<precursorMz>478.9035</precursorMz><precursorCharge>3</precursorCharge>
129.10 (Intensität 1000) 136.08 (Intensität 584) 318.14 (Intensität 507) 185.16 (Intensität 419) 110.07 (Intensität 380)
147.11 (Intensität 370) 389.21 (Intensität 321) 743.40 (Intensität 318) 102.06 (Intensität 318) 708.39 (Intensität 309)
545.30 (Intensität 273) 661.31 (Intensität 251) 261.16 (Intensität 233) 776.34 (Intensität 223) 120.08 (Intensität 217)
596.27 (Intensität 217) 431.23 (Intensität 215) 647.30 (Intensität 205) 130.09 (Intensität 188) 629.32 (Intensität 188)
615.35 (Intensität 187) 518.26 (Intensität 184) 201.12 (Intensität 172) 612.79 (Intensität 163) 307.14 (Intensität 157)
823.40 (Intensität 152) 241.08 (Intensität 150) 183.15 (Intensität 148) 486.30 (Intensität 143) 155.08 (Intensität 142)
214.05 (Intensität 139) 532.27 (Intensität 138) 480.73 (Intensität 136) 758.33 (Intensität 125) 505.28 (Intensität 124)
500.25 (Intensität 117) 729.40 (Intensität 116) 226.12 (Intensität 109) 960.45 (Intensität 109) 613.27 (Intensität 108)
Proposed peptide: LPTYHNLSM[Oxidation]SQK
Probability: 90%
Modified residues: oxidation on M9 | Formula: C62H99N17O20S | Calculated monoisotopic mass: 1433.6973 Da | Precursor mass error: -6.0 ppm | Explained intensity: 43% | Bond coverage: 6 of 11 | Residues whose order the peaks leave open: T3-Y4, N6-L7, S8-Q11
Annotated peaks: 110.07 H immonium; 129.10 y1-18; 130.09 y1-17; 136.08 Y immonium; 147.11 y1; 183.15 a2; 480.73 y8^2; 532.27 y5-64; 596.27 y5; 612.79 y10^2; 613.27 int PTYHN; 629.32 y11-64^2; 661.31 y11^2; 823.40 y7; 960.45 y8

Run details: The sample is from Sus scrofa domesticus. Sample details: material: cerebellar synaptosome AMPA receptor complexes; treatment: GluA4 nanobody (Nb74) pull-down. Enzyme: trypsin. Instrument: Q Exactive Plus, HCD.